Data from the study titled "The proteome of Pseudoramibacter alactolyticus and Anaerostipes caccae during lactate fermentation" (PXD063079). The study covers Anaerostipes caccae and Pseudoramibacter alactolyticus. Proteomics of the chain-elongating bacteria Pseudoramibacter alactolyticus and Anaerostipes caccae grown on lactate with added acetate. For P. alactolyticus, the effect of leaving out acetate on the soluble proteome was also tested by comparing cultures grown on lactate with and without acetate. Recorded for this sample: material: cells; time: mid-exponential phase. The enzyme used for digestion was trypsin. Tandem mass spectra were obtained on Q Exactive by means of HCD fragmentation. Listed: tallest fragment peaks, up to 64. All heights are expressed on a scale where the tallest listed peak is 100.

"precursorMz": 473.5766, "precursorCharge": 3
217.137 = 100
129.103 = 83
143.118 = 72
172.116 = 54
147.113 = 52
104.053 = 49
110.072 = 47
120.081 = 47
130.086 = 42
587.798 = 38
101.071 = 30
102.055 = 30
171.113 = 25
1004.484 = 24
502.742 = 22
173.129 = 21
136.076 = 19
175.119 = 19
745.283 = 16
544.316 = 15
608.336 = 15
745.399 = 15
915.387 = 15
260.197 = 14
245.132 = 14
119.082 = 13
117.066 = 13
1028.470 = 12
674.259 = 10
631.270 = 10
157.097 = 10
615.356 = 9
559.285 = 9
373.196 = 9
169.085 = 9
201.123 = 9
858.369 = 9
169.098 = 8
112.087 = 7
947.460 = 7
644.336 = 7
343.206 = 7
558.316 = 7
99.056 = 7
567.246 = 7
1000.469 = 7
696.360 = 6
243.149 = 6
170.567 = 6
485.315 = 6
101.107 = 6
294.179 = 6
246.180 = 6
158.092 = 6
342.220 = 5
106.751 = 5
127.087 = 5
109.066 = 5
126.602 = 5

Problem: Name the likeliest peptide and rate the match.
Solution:
- MIGIGSDHGGYALK (99%)

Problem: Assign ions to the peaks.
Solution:
217.137 → a2
129.103 → y1-18
143.118 → int(IG-28)
147.113 → y1
104.053 → imm M
110.072 → imm H
130.086 → y1-17
587.798 → y12^2
171.113 → int(IG)
1004.484 → y10
502.742 → y10^2
136.076 → imm Y
608.336 → y6
745.399 → y7
260.197 → y2
245.132 → b2
559.285 → b6
373.196 → y7^2
947.460 → y9
644.336 → y13^2
101.107 → imm K

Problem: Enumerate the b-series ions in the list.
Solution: b2 and b6.

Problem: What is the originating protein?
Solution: Ribose-5-phosphate isomerase B (rpiB, B0MFN5, Anaerostipes caccae), residues 132 to 145.

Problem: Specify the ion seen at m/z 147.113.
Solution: Ion y1 is the peak at m/z 147.113: the last residue (K), charge 1+.

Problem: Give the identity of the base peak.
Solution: m/z 217.137 is a2: the first 2 residues (MI), charge 1+, minus CO.